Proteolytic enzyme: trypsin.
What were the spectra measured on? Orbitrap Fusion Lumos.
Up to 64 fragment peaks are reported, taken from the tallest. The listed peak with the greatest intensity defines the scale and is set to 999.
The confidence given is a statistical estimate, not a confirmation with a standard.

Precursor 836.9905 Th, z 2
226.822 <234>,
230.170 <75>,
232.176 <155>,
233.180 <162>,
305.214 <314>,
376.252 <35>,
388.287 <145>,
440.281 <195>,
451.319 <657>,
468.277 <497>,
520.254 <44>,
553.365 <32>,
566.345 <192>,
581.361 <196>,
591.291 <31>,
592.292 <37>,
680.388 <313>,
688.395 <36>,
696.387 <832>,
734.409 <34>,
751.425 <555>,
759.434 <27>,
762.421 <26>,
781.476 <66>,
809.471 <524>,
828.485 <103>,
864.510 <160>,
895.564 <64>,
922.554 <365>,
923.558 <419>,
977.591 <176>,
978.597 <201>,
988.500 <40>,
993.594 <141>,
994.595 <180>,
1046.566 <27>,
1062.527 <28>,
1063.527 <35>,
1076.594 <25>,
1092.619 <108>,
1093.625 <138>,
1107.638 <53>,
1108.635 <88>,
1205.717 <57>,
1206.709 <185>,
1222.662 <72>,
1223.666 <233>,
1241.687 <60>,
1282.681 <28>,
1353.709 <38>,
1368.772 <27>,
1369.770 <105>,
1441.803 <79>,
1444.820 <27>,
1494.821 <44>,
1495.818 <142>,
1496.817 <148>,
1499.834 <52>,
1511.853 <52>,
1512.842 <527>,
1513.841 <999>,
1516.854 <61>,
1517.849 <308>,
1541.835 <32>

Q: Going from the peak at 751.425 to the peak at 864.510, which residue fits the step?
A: The gap amounts to 113.085; the matching residue is leucine or isoleucine (L/I) at residue mass 113.084.

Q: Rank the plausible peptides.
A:
1. [TMTpro]-YLDLIANDK[TMTpro] (prob. 0.99)

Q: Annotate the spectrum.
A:
305.21  intact tag
440.28  a1
451.32  y1
468.28  b1
553.37  a2
566.35  y2
581.36  b2
680.39  y3
696.39  b3
751.43  y4
781.48  a4
809.47  b4
828.49  precursor-17^2+
864.51  y5
922.55  b5
923.56  b5 M+1
977.59  y6
978.60  y6 M+1
993.59  b6
1092.62  y7
1093.63  y7 M+1
1107.64  b7
1222.66  b8

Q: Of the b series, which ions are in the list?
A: b1, b2, b3, b4, b5, b6, b7 and b8.

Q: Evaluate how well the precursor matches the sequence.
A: From the calculated m/z, 836.9919, an error of -1.7 ppm follows.

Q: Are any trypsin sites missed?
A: No missed cleavages.

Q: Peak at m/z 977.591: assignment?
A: m/z 977.591 = y6; the last 6 residues (LIANDK), charge 1+.